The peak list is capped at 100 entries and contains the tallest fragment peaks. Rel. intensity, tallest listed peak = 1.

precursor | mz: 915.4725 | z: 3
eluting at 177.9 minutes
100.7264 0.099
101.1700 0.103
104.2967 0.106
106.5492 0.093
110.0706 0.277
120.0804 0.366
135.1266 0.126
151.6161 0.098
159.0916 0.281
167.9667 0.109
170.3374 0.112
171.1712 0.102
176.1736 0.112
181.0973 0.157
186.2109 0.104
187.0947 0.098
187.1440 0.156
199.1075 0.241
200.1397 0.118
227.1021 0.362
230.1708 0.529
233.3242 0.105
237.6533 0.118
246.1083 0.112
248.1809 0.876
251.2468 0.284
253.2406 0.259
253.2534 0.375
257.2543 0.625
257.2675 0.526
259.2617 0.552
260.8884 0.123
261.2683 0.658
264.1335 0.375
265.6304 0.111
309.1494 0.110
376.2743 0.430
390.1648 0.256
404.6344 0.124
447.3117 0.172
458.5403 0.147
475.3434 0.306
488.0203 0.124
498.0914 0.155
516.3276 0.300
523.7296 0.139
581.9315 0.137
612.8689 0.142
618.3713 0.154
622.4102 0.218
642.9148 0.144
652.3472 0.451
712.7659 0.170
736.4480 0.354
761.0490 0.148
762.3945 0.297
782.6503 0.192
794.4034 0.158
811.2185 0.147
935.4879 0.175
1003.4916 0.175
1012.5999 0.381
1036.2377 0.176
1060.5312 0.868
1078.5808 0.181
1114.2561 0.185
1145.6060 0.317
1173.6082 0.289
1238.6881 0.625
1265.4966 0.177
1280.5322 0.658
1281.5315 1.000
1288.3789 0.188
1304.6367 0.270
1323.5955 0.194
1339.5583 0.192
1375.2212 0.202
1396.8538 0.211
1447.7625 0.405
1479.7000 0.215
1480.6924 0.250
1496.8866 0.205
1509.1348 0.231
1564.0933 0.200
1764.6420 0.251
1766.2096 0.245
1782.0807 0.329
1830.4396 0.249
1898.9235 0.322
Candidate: RVFIMDNC(cam)EDLIPEYLNFVK(tmt)
Confidence: highly likely
Modifications: carbamidomethylation on C8 and a TMT 6/10/11-plex tag on K20
Chemical formula: C122[13C]4H195N28[15N]O35S2
Calculated monoisotopic mass: 2743.3916 Da
Share of listed intensity explained: 24%
Backbone bonds with an ion: 9 of 19
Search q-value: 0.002
Stretches of unproven order: R1-I4, M5-D6, N7-D10, P13-E14, Y15-L16
Peak annotations:
  120.0804 b(2)-NH3++
  230.1708 cleaved tag
  376.2743 y(1)
  475.3434 y(2)
  516.3276 b(4)
  622.4102 y(3)
  736.4480 y(4)
  762.3945 b(6)
  1012.5999 y(6)
  1238.6881 y(8)
  1280.5322 b(10)
  1281.5315 b(10) 13C

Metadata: This one is from Mytilus galloprovincialis. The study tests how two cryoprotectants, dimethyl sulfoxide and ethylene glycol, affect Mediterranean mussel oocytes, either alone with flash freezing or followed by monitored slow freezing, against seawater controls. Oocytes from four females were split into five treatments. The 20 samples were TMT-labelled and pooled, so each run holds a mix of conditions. The sample: material: oocytes; multiplexed conditions: seawater control, DMSO 1.5 M, ethylene glycol 1.5 M, each cryoprotectant with flash freezing or monitored slow freezing; fraction: 8. Protease: trypsin. Spectrometer: LTQ Orbitrap Elite.